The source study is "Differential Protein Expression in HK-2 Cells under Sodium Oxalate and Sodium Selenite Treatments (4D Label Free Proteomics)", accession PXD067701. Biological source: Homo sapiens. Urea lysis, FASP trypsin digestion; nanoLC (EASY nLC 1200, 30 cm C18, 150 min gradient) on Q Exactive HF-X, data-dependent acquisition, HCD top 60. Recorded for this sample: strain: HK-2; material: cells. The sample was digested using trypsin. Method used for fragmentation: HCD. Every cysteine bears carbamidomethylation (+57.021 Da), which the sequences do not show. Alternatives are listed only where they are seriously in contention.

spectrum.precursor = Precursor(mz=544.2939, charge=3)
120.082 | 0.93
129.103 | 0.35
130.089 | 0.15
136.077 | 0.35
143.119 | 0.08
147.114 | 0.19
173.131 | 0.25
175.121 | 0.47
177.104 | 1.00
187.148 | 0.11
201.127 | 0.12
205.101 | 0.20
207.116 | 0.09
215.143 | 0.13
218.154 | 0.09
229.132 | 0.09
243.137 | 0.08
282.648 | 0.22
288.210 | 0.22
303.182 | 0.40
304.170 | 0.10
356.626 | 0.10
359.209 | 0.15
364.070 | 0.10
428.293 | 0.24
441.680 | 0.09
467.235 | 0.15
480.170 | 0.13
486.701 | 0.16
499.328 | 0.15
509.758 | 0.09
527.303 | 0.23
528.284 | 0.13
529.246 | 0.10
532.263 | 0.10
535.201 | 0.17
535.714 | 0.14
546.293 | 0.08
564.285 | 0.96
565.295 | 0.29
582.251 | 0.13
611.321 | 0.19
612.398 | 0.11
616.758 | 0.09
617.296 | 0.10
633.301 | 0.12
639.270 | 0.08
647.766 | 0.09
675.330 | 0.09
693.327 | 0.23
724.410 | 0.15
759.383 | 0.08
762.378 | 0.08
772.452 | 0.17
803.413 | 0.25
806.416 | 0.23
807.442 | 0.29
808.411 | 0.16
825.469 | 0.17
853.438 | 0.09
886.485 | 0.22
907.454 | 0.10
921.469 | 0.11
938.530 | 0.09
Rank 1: KPQEQLTLEPYER (confident, 99%)
PTMs: none; Formula: C72H115N19O24; Calculated mass: 1629.8362 Da; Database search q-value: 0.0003; Cleavage: one end was not made by the enzyme
Explained peaks: {"y1": 175.12, "y2": 304.17, "y3": 467.24, "y4": 564.29, "y4^2+": 282.65, "y5": 693.33, "y6": 806.42, "y7": 907.45, "b5": 611.32, "b6": 724.41, "b7": 825.47, "b8": 938.53, "y5-H2O": 675.33, "b7-H2O": 807.44, "b7-NH3": 808.41, "immonium Y": 136.08}